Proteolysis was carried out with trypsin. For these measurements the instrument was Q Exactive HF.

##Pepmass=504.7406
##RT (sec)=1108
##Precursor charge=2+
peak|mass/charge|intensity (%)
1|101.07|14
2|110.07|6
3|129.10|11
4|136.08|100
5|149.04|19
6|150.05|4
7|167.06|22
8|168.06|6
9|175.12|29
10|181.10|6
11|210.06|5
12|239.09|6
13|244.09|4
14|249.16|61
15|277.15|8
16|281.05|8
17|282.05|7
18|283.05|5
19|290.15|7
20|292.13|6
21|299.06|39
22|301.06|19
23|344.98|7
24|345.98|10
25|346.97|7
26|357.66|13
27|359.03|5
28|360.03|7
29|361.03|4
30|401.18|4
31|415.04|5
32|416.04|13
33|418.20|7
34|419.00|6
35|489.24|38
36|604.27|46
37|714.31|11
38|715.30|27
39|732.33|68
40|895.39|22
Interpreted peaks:
imm(Y) 136.08
y_6 732.33
a_2 249.16
y_5 604.27
y_4 489.24
y_1 175.12
y_6-NH3 715.30
y_7 895.39
imm(Q) 101.07
y_6-H2O++ 357.66
y_6-H2O 714.31
b_2 277.15
y_2 290.15
y_3 418.20
internal YQ 292.13
y_3-NH3 401.18
internal QD 244.09
Peptide matches:
#1 LYQDAQDR: 99%
Modified residues: none | Share of listed intensity explained: 67% | Bonds covered: 7 of 7 | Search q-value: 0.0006 | Measured neutral mass: 1007.467 Da | Order taken from the database: none